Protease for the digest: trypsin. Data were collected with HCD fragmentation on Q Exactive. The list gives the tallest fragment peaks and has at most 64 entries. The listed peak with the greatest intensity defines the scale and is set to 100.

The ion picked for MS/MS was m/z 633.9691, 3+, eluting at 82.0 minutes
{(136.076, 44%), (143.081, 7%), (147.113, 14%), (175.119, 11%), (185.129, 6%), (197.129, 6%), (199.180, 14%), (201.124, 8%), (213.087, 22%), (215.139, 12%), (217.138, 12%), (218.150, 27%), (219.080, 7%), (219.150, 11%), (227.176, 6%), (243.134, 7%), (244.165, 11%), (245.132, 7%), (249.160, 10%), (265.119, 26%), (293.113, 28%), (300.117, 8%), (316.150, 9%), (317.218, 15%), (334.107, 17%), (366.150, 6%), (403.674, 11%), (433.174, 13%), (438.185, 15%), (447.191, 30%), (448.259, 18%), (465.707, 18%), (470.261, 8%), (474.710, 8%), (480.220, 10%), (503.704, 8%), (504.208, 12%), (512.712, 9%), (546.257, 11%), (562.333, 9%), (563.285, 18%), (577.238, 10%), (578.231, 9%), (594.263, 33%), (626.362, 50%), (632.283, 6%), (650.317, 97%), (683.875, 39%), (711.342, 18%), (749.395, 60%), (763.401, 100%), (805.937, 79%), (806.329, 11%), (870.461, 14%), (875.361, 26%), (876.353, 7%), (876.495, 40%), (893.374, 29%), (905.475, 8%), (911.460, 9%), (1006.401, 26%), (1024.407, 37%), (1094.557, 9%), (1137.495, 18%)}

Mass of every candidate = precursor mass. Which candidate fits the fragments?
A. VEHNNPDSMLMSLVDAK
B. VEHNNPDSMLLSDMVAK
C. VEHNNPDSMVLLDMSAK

It's B: VEHNNPDSMLLSDMVAK. b and y ions matched in the spectrum: 14 for A, 16 for B and 12 for C.

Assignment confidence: high
Ion assignments:
  147.113 y(1)+
  218.150 y(2)+
  317.218 y(3)+
  448.259 y(4)+
  563.285 y(5)+
  650.317 y(6)+
  763.401 y(7)+
  1094.557 y(10)+
  480.220 b(4)+
  594.263 b(5)+
  403.674 b(7)++
  893.374 b(8)+
  447.191 b(8)++
  1024.407 b(9)+
  512.712 b(9)++
  1137.495 b(10)+
  546.257 y(5)-NH3+
  577.238 b(5)-NH3+
  875.361 b(8)-H2O+
  876.353 b(8)-NH3+
  438.185 b(8)-H2O++
  1006.401 b(9)-H2O+
  503.704 b(9)-H2O++
  201.124 a(2)+
  199.180 internal LL-CO
  213.087 internal PD
  217.138 internal ML-CO
  219.080 internal SM
  227.176 internal LL
  245.132 internal ML
  300.117 internal PDS
  316.150 internal LSD
  334.107 internal DSM
  366.150 internal HNN
  433.174 internal SDMV